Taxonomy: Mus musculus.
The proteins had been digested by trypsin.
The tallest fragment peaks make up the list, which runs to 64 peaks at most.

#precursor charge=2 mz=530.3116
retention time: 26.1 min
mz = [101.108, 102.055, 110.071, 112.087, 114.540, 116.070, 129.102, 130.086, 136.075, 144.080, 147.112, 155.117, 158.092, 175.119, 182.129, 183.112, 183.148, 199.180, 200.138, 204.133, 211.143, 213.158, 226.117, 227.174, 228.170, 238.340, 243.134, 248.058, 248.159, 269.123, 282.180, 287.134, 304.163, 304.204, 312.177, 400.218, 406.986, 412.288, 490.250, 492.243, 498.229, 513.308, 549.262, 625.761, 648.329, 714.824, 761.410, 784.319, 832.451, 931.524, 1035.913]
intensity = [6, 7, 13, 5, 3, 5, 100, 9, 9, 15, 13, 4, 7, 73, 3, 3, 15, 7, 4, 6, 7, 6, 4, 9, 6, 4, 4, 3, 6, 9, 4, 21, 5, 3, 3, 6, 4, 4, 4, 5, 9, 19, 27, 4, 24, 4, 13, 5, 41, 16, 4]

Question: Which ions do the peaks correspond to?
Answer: y1 +K 147.112, y2 +G 204.133, y6 492.243, y7 +G 549.262, y8 +V 648.329, y9 +I 761.410, y10 +A 832.451, y11 +V 931.524, b2 +KV 228.170, b4 +AI 412.288, y1-H2O 129.102, y1-NH3 130.086, b2-NH3 211.143, b3-NH3 282.180, b7-H2O²⁺ 304.204, a1 101.108

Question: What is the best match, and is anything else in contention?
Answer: KVAIVGGSGSGK
Est. probability: 99%

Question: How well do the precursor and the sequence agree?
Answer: Theoretical m/z = 530.3115, thus error = +0.2 ppm.

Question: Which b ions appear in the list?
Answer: b2 and b4.

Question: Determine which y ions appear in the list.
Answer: y1, y2, y6, y7, y8, y9, y10 and y11.

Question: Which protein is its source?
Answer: Iron-sulfur clusters transporter ABCB7, mitochondrial (Abcb7, Q61102), residues 500 to 511.